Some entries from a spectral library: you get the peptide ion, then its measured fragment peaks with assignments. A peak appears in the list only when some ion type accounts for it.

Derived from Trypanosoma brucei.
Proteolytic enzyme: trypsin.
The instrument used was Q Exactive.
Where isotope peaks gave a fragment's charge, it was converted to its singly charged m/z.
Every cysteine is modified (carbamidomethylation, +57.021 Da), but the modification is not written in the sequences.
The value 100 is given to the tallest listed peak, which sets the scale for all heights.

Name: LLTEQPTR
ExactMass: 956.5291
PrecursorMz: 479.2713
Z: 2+
mz_values: [101.071, 102.055, 175.119, 199.181, 227.175, 276.169, 356.192, 373.219, 483.266, 484.251, 501.279, 630.320, 714.349, 731.368, 826.443, 844.454]
intensity_values: [16, 4, 13, 49, 12, 2, 12, 33, 2, 6, 22, 20, 2, 100, 11, 15]
ann: ["imm(Q)", "imm(E)", "y1", "a2", "b2", "y2", "y3-NH3", "y3", "y4-H2O", "y4-NH3", "y4", "y5", "y6-NH3", "y6", "y7-H2O", "y7"]
ID confidence: 0.99